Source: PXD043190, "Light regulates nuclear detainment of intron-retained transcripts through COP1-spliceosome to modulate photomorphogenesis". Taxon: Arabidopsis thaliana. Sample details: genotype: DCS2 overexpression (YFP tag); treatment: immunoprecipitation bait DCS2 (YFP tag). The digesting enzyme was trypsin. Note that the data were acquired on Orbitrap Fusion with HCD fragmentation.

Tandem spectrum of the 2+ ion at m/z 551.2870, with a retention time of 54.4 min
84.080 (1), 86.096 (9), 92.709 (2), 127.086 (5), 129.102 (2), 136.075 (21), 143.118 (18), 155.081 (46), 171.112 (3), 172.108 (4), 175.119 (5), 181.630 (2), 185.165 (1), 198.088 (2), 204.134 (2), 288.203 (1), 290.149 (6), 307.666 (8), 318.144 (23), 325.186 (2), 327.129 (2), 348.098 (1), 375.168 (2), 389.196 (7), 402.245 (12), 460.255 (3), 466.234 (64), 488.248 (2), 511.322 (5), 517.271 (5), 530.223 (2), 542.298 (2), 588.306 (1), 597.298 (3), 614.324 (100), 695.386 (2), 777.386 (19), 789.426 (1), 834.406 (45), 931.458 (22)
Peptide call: GLPGYPDNIR (confidence 99%)
Monoisotopic mass: 1100.5615 Da | Precursor error: -1.8 ppm | Explained intensity: 92% | Bonds covered: 8 of 9 | Observed mass: 1100.559 Da | Peptide ends: one end was not made by the enzyme
Ions assigned:
| m/z | ion |
|---|---|
| 86.096 | L/I immonium |
| 127.086 | internal PG-CO |
| 136.075 | Y immonium |
| 143.118 | a2 |
| 155.081 | internal PG |
| 171.112 | b2 |
| 175.119 | y1 |
| 288.203 | y2 |
| 307.666 | y5^2 |
| 318.144 | internal PGY |
| 325.186 | b4 |
| 327.129 | internal PDN |
| 389.196 | y6^2 |
| 402.245 | y3 |
| 460.255 | a5 |
| 466.234 | y8^2 |
| 488.248 | b5 |
| 517.271 | y4 |
| 530.223 | internal PGYPD |
| 597.298 | y5-NH3 |
| 614.324 | y5 |
| 777.386 | y6 |
| 834.406 | y7 |
| 931.458 | y8 |